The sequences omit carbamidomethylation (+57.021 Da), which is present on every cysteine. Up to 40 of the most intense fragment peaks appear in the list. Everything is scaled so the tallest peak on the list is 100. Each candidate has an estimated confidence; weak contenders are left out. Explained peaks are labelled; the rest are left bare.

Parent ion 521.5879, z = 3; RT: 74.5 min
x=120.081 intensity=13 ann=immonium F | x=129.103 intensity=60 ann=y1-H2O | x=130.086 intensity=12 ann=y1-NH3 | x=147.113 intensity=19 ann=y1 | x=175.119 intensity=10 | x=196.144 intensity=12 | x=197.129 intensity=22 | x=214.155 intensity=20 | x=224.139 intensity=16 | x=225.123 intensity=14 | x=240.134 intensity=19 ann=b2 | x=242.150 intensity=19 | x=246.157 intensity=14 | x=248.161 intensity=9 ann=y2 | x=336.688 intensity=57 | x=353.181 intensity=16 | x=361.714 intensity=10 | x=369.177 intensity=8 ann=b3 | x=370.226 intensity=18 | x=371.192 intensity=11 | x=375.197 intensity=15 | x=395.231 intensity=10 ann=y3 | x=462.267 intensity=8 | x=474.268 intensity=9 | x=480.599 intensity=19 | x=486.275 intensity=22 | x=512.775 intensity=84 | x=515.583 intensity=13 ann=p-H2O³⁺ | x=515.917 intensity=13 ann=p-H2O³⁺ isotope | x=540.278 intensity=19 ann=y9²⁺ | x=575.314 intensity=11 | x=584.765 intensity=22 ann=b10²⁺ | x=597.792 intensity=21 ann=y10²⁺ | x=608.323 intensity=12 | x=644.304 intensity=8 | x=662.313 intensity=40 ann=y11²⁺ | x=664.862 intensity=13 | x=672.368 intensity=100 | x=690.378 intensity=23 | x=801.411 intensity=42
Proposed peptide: (-17.03)-QKEDAVRDQDFTK
Assignment confidence: 0.99
Alternatives: n/a
Modified residues: cyclisation to pyroglutamate on the N-terminus | Mass error: +3.0 ppm | Explained intensity: 32% | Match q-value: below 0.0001 | Measured neutral mass: 1561.742 Da | Stretches of unproven order: Q1-K2, A5-D10
Probable co-eluting peptide: QLEPTVEAR [z=2] - y1 at 175.119, b2 at 242.150, y2 at 246.157, b3 at 371.192, y3 at 375.197, y4 at 474.268, y5 at 575.314, y6 at 672.368, y7 at 801.411

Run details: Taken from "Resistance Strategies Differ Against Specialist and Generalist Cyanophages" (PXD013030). Recorded for this sample: organism: Synechococcus; treatment: cyanophage infection. Digestion protease: trypsin. The mass spectrometer used was Q Exactive, with HCD as the fragmentation method.